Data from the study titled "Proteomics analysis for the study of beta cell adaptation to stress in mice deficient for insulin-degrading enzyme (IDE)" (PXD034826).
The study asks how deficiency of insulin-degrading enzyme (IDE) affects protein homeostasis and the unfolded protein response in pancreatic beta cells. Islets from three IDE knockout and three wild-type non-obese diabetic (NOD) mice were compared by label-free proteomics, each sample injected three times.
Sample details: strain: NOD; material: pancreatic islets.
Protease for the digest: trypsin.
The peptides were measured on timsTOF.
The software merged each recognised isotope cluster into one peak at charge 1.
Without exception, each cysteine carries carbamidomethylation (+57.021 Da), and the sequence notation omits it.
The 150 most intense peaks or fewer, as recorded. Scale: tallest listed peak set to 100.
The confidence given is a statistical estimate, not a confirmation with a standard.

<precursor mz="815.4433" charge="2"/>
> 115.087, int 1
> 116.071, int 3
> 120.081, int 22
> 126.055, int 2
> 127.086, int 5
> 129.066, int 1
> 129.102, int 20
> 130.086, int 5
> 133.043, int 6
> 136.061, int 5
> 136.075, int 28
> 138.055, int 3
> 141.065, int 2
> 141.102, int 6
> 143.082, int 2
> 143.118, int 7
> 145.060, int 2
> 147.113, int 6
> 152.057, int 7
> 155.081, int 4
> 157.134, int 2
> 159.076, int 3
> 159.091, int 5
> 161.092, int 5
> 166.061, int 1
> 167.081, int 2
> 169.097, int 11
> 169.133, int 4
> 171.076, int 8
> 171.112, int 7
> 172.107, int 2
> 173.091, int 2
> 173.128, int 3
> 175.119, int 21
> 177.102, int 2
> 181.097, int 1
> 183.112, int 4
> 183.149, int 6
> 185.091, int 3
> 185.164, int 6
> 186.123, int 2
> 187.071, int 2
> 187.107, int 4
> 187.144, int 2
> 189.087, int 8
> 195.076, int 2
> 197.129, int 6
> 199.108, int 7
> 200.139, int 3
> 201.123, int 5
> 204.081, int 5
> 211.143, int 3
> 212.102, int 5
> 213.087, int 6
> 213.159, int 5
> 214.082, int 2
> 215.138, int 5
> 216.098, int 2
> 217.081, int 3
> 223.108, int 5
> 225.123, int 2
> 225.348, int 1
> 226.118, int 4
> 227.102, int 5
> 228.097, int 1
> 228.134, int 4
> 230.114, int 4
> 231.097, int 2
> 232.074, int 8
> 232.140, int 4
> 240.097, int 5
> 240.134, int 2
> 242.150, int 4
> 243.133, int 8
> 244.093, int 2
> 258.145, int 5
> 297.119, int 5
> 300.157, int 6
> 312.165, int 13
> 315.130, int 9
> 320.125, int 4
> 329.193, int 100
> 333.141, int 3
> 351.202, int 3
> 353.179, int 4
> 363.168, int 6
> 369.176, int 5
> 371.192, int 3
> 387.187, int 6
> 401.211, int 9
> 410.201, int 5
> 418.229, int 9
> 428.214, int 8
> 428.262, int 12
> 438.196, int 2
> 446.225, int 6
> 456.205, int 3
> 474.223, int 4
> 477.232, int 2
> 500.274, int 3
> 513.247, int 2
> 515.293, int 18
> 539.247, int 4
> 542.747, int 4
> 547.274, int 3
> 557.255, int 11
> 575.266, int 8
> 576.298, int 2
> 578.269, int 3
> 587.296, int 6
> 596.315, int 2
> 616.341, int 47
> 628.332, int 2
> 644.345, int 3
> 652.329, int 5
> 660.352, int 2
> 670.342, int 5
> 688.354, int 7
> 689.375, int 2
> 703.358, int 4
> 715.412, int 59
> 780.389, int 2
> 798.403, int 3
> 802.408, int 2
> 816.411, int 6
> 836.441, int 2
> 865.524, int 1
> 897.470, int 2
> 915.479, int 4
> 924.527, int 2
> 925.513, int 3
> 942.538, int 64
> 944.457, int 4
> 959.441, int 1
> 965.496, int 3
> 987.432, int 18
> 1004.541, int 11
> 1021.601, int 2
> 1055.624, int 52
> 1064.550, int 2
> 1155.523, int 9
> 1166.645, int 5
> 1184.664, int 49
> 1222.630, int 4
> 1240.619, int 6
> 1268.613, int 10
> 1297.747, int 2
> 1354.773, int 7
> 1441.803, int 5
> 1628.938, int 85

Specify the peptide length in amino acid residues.
Peptide length = 16 residues.

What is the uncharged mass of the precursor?
The value is 1628.872 Da, the product of (m/z − 1.00728) and 2.

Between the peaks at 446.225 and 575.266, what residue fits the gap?
Here the gap is 129.041, a match for glutamate (E) with its residue mass of 129.043.

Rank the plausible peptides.
1) TSSGLELQVVTSVPGR (almost certain)

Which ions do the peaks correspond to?
127.09 (int PG-CO); 143.12 (int GL-CO); 145.06 (int SG); 155.08 (int PG); 161.09 (a2+); 169.10 (int SV-H2O); 169.13 (int VP-CO); 171.08 (b2-H2O+); 171.11 (int GL); 173.13 (int VT-CO); 175.12 (y1+); 183.11 (int VT-H2O); 187.11 (int SV); 189.09 (b2+); 197.13 (int VP); 200.14 (int QV-CO); 201.12 (int VT); 215.14 (int LE-CO); 225.12 (int LE-H2O); 228.13 (int QV); 232.14 (y2+); 240.13 (int SGL-H2O); 242.15 (int LQ); 243.13 (int LE); 258.15 (int SGL); 300.16 (int GLE); 312.17 (y3-NH3+); 315.13 (b4-H2O+); 329.19 (y3+); 333.14 (b4+); 353.18 (int ELQ-H2O); 371.19 (int ELQ); 387.19 (int SGLE); 418.23 (a5+); 428.21 (b5-H2O+); 428.26 (y4+); 446.23 (b5+); 515.29 (y5+); 547.27 (a6+); 557.26 (b6-H2O+); 575.27 (b6+); 616.34 (y6+); 660.35 (a7+); 670.34 (b7-H2O+); 688.35 (b7+); 715.41 (y7+); 798.40 (b8-H2O+); 897.47 (b9-H2O+); 915.48 (b9+); 924.53 (y9-H2O+); 925.51 (y9-NH3+); 942.54 (y9+); 1055.62 (y10+); 1166.65 (y11-H2O+); 1184.66 (y11+); 1297.75 (y12+); 1354.77 (y13+); 1441.80 (y14+)

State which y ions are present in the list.
y1, y2, y3, y4, y5, y6, y7, y9, y10, y11, y12, y13 and y14.

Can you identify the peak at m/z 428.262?
The peak at m/z 428.262 is the ion y4+, which here means the last 4 residues (VPGR), charge 1+.

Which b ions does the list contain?
b2, b4, b5, b6, b7 and b9.

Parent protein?
Glutathione reductase, mitochondrial (Gsr, P47791), residues 279 to 294.